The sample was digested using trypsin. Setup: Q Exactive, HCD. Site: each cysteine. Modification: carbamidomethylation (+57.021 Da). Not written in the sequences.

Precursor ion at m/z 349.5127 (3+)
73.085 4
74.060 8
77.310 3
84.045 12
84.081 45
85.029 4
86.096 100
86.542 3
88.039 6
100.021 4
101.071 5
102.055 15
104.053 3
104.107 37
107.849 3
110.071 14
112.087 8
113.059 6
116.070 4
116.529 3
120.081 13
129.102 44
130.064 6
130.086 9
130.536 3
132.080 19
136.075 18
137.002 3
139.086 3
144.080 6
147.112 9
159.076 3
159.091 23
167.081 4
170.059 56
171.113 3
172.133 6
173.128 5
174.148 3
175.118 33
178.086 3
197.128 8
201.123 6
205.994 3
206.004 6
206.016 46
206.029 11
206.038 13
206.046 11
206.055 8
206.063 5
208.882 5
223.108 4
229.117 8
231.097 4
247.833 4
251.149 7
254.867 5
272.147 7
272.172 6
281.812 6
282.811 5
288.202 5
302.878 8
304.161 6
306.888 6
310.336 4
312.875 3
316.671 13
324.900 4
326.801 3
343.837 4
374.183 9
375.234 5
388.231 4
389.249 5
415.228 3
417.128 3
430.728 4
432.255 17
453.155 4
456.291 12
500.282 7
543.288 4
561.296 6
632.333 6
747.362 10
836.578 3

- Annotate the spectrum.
  84.05 -> immonium E-H2O, 84.08 -> immonium K-NH3, 86.10 -> immonium L/I, 88.04 -> immonium D, 102.06 -> immonium E, 112.09 -> immonium R-NH3, 159.09 -> immonium W, 175.12 -> y1+, 272.15 -> y4-H2O++, 272.17 -> a2+, 304.16 -> y2+, 316.67 -> y5++, 343.84 -> precursor-NH3+++, 374.18 -> y6++, 415.23 -> y3-NH3+, 430.73 -> y7++, 432.26 -> y3+, 543.29 -> y4-H2O+, 561.30 -> y4+, 632.33 -> y5+, 747.36 -> y6+

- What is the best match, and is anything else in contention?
  WIDAEKER
ID confidence: 99%

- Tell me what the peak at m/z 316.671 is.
  The ion y5++ gives the peak at m/z 316.671; it corresponds to the last 5 residues (AEKER), charge 2+.

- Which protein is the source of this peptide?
  Mitochondrial inner membrane m-AAA protease component paraplegin (Spg7, Q3ULF4), residues 763 to 770.

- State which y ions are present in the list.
  y1, y2, y3, y4, y5, y6 and y7.

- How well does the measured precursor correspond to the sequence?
  Theoretical m/z = 349.5137, thus error = -2.8 ppm.